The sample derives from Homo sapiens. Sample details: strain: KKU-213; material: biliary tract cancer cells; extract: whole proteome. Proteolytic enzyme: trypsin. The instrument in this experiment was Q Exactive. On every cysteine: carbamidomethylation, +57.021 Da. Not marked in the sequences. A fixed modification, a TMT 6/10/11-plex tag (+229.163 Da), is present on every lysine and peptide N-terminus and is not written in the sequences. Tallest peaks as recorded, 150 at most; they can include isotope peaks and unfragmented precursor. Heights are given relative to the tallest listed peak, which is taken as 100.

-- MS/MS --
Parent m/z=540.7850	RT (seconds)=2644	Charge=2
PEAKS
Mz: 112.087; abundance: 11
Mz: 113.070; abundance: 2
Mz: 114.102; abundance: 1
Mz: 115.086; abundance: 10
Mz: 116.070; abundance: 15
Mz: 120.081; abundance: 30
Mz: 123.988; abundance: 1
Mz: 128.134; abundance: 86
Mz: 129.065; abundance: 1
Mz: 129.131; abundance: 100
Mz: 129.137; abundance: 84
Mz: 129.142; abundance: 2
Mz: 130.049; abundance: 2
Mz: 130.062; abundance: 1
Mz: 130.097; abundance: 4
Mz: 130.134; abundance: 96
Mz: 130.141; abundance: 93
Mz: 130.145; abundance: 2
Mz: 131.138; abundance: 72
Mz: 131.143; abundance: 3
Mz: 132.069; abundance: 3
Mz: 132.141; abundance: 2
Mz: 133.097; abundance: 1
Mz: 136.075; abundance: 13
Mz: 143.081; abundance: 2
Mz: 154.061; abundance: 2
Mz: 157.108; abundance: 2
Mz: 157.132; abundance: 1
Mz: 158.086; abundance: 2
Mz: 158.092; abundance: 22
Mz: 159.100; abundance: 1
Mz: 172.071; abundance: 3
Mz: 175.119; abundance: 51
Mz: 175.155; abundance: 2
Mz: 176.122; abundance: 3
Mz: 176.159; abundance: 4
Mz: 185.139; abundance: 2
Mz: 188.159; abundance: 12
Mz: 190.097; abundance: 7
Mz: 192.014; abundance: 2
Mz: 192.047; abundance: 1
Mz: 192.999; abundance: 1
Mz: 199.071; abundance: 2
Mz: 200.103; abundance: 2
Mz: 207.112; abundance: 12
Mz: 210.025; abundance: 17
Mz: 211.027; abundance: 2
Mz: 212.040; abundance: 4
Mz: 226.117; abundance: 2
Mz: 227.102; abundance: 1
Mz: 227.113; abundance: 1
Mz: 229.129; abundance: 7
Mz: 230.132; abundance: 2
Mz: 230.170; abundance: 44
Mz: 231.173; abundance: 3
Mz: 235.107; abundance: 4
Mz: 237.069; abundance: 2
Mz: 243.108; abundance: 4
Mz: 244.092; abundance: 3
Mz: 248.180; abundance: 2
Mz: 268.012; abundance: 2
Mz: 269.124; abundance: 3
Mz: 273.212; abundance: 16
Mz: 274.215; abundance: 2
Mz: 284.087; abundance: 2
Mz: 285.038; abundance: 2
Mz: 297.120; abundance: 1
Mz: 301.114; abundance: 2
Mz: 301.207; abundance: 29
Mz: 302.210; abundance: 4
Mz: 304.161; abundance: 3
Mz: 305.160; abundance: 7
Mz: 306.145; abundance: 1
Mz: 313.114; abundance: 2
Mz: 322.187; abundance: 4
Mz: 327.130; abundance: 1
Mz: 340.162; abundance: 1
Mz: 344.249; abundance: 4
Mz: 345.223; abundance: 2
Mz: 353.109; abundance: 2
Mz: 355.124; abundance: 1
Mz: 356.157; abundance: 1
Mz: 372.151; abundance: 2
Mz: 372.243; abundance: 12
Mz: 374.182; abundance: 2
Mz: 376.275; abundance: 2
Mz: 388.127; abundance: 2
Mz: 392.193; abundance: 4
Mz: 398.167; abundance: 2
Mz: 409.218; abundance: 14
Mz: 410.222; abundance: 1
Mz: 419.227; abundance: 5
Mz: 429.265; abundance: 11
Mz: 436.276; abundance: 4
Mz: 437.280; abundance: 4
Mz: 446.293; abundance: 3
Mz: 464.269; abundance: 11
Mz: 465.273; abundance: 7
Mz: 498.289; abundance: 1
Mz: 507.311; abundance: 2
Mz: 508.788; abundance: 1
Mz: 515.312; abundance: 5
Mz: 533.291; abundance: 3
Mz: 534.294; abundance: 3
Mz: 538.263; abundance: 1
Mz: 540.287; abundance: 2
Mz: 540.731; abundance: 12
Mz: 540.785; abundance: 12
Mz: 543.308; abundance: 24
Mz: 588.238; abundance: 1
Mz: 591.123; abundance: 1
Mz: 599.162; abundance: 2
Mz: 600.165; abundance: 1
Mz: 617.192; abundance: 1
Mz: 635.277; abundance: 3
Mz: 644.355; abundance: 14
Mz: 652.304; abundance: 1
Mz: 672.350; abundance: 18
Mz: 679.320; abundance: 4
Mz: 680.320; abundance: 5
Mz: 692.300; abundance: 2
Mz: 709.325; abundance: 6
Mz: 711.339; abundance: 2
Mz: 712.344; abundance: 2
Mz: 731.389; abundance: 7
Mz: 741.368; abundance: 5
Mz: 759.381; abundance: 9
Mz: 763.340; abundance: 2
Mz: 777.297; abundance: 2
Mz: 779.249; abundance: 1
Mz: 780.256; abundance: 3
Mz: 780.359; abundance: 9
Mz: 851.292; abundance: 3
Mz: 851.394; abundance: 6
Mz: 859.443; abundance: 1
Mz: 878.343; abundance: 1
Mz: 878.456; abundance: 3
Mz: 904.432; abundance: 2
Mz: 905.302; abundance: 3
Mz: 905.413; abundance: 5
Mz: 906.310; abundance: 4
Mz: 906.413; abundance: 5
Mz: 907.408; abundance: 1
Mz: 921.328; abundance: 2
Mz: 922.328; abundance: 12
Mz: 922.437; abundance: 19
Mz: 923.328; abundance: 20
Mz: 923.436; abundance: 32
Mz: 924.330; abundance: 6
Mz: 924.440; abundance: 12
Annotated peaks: 129.131 is reporter | 130.134 is reporter | 130.141 is reporter | 128.134 is reporter | 129.137 is reporter | 131.138 is reporter | 175.119 is y1 | 230.170 is whole tag | 120.081 is immonium F | 301.207 is b1 | 543.308 is b4 | 158.092 is y1-NH3 | 672.350 is b5 | 273.212 is a1 | 644.355 is a5 | 409.218 is y3 | 372.243 is b2 | 540.785 is precursor(2+) | 207.112 is internal SF-CO | 429.265 is b3 | 112.087 is immonium R-NH3 | 759.381 is b6 | 780.359 is y7 | 305.160 is y2-NH3 | 731.389 is a6 | 709.325 is y6 | 515.312 is a4 | 741.368 is b6-H2O | 235.107 is internal SF | 344.249 is a2 | 302.210 is b1 M+1 | 243.108 is internal AGN | 322.187 is y2 | 392.193 is y3-NH3 | 635.277 is y5-NH3 | 231.173 is whole tag M+1 | 176.122 is y1 M+1 | 244.092 is internal NE | 172.071 is internal GN | 131.143 is reporter | 132.141 is reporter M+1 | 372.151 is internal AGNE | 274.215 is a1 M+1 | 130.145 is reporter | 129.142 is reporter | 763.340 is y7-NH3 | 157.108 is y1-H2O | 301.114 is internal GNE | 692.300 is y6-NH3 | 538.263 is y4 | 129.065 is internal AG | 652.304 is y5 | 410.222 is y3 M+1
Interpretation: AAGNESFR, probability 0.99
PTMs: only the fixed ones
Elemental formula: C43[13C]4H74N13[15N]O15
Theoretical neutral mass: 1079.5563 Da
Precursor error: -0.8 ppm
Explained intensity: 71%
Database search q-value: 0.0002
From protein: Mitochondrial import receptor subunit TOM34 (TOMM34, Q15785)
Location: 14-21